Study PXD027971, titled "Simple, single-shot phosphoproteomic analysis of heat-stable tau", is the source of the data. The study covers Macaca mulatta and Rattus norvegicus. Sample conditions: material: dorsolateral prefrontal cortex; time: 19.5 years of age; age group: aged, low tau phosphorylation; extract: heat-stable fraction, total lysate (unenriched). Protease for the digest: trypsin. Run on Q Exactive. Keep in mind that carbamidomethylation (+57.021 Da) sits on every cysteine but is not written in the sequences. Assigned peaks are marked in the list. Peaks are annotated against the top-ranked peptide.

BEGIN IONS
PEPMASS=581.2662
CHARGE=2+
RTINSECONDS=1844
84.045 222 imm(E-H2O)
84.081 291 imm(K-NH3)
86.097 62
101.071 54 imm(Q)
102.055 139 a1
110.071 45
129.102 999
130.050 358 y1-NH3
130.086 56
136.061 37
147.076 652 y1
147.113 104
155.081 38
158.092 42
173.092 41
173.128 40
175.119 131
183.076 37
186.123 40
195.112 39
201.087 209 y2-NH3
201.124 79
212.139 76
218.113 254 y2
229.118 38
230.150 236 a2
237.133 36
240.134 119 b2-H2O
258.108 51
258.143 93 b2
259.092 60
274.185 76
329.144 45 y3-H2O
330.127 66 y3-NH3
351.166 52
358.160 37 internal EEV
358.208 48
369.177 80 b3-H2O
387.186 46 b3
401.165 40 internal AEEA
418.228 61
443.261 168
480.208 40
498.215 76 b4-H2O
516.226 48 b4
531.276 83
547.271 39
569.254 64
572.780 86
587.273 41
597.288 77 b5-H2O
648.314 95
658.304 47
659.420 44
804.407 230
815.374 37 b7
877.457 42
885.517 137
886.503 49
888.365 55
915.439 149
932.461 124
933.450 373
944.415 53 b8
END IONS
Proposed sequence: EKEEVAEEAQ
Posterior probability: 98%
Modified residues: none | Molecular formula: C47H76N12O22 | Intensity explained: 44% | Bonds covered: 6 of 9 | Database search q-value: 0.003 | Precursor neutral mass: 1160.518 Da | Order not shown by the fragments: E1-K2, V5-E7